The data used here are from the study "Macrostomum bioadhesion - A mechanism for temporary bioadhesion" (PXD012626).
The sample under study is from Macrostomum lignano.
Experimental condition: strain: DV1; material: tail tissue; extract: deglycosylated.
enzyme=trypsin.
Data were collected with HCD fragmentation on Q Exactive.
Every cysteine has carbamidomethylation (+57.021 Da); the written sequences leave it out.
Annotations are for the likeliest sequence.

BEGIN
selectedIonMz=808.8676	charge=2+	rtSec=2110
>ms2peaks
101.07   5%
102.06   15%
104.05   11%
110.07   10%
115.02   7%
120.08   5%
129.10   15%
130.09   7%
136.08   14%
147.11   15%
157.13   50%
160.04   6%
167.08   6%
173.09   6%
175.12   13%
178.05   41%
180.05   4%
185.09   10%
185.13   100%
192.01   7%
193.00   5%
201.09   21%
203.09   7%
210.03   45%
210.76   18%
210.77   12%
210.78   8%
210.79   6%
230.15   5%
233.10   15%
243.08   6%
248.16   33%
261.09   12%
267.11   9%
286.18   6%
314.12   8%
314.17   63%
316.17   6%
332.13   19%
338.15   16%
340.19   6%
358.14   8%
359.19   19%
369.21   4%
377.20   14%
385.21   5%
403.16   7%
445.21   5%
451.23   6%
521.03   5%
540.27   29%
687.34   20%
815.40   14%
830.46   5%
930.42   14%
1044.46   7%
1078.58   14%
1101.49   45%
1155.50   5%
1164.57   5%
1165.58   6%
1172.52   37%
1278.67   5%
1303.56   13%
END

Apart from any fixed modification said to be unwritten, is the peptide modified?
None to report.

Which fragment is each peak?
y1 +K: 147.11
y2 +T: 248.16
y3 +E: 377.20
y4 +Y: 540.27
y5 +F: 687.34
y6 +Q: 815.40
y7 +D: 930.42
y8 +N: 1044.46
y9 +G: 1101.49
y10 +A: 1172.52
y11 +M: 1303.56
b2 +LA: 185.13
b3 +E: 314.17
b4 +M: 445.21
y1-H2O: 129.10
y1-NH3: 130.09
y2-H2O: 230.15
y3-H2O: 359.19
y10-NH3: 1155.50
a2: 157.13
a3: 286.18
int(AE-CO): 173.09
int(AE): 201.09
int(MA): 203.09
int(EM-CO): 233.10
int(EM-H2O): 243.08
int(EM): 261.09
int(AEM-H2O): 314.12
int(AEM): 332.13
int(NDQ): 358.14
int(AEMA): 403.16
immonium Q: 101.07
immonium E: 102.06
immonium M: 104.05
immonium F: 120.08
immonium Y: 136.08

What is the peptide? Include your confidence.
LAEMAGNDQFYETK - very strong, 99%

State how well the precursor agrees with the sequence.
The calculated m/z comes out at 808.8667, for an error of +1.1 ppm.